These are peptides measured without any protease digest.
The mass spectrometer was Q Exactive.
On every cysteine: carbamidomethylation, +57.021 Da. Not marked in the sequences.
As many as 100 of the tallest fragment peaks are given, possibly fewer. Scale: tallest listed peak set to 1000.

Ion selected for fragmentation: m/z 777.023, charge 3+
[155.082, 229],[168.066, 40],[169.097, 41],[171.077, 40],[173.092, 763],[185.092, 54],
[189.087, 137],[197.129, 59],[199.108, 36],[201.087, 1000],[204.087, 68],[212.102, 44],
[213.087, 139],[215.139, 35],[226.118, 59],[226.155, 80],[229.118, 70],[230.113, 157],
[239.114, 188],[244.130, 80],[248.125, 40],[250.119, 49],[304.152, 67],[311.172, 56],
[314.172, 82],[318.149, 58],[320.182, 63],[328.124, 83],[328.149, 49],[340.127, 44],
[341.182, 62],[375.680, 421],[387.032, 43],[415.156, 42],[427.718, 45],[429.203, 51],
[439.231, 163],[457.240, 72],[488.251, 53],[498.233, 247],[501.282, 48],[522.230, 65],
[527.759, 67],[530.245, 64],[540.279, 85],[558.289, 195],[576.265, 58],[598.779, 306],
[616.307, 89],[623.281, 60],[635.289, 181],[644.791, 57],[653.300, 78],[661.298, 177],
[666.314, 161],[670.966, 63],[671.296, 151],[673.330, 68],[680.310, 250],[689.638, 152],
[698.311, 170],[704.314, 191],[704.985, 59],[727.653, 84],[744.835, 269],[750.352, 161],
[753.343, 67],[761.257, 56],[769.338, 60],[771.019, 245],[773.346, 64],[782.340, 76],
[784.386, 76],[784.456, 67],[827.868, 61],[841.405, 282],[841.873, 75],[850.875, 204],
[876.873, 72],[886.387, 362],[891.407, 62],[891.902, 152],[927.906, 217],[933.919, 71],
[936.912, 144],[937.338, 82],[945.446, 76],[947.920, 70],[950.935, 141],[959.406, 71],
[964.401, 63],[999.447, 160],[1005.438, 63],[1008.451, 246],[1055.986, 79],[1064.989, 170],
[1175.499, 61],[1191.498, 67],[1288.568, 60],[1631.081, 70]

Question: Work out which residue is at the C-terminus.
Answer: Leucine or isoleucine, i.e. L/I.

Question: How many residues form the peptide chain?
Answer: Its length is 20 residues.

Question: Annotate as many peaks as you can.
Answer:
- int. GP, 155.082
- int. TS-H2O, 171.077
- a2, 173.092
- int. TS, 189.087
- b2, 201.087
- int. LD, 229.118
- int. TH, 239.114
- b3, 314.172
- y3, 320.182
- int. PET, 328.149
- b4, 429.203
- y4-H2O, 439.231
- y4, 457.240
- b5, 530.245
- y5-H2O, 540.279
- y5, 558.289
- b10^2, 598.779
- b11^2, 680.310
- b12^2, 744.835
- y19^3, 753.343
- precursor-H2O^3, 771.019
- b13^2, 773.346
- y7, 784.386
- y8, 841.405
- y14-H2O^2, 841.873
- y14^2, 850.875
- b15^2, 886.387
- y15-H2O^2, 891.407
- y15-NH3^2, 891.902
- b16-H2O^2, 927.906
- b16^2, 936.912
- b8, 945.446
- y16^2, 950.935
- y17-H2O^2, 999.447
- b17^2, 1005.438
- y17^2, 1008.451
- y18^2, 1064.989

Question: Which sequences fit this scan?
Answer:
#1 AELDTVCRHNYEGPETHTSL	99%